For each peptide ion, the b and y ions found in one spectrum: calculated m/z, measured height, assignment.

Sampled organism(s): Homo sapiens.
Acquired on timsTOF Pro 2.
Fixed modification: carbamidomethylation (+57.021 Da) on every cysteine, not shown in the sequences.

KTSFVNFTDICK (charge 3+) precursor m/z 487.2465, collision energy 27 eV
307.143 100 "y2"
420.228 37 "y3"
463.243 14 "b8^2"
464.250 87 "b4"
535.254 55 "y4"
563.319 27 "b5"
615.795 7 "y10^2"
636.302 35 "y5"
677.362 27 "b6"
783.371 14 "y6"
824.430 32 "b7"
897.413 24 "y7"

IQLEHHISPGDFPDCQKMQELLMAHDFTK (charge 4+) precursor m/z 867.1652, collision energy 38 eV
242.150 20 "b2"
395.229 44 "y3"
436.243 8 "b7^2"
479.759 30 "b8^2"
481.742 37 "y8^2"
484.277 51 "b4"
510.256 21 "y4"
528.285 100 "b9^2"
538.284 19 "y9^2"
556.796 24 "b10^2"
614.309 18 "b11^2"
621.336 36 "b5"
647.315 30 "y5"
666.834 18 "y11^2"
687.844 17 "b12^2"
718.352 9 "y6"
758.394 57 "b6"
849.392 19 "y7"
871.478 8 "b7"
873.899 22 "b15^2"
958.510 52 "b8"
962.476 66 "y8"
1001.976 40 "b17^2"
1046.487 41 "y17^2"
1067.496 44 "b18^2"
1075.560 31 "y9"
1206.045 30 "y20^2"
1227.612 8 "b11"
1252.589 33 "b21^2"
1254.571 24 "y21^2"
1298.087 48 "y22^2"
1354.630 25 "y23^2"
1374.651 10 "b23^2"
1374.680 40 "b12"

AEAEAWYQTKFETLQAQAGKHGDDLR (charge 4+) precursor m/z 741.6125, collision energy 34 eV
272.124 71 "b3"
288.203 100 "y2"
356.672 57 "y6^2"
401.167 52 "b4"
403.230 64 "y3"
420.720 48 "y7^2"
449.230 59 "y8^2"
472.204 85 "b5"
484.749 21 "y9^2"
548.778 80 "y10^2"
575.278 28 "y5"
584.297 43 "y11^2"
648.326 33 "y12^2"
658.283 28 "b6"
704.868 53 "y13^2"
712.337 44 "y6"
755.392 11 "y14^2"
819.913 58 "y15^2"
821.346 40 "b7"
840.432 46 "y7"
893.448 24 "y16^2"
897.454 57 "y8"
957.495 22 "y17^2"
968.491 48 "y9"
1008.019 25 "y18^2"
1062.505 60 "b19^2"
1072.048 37 "y19^2"
1153.580 27 "y20^2"
1167.587 48 "y11"
1246.620 21 "y21^2"
1282.138 78 "y22^2"
1295.645 50 "y12"
1325.616 30 "b11"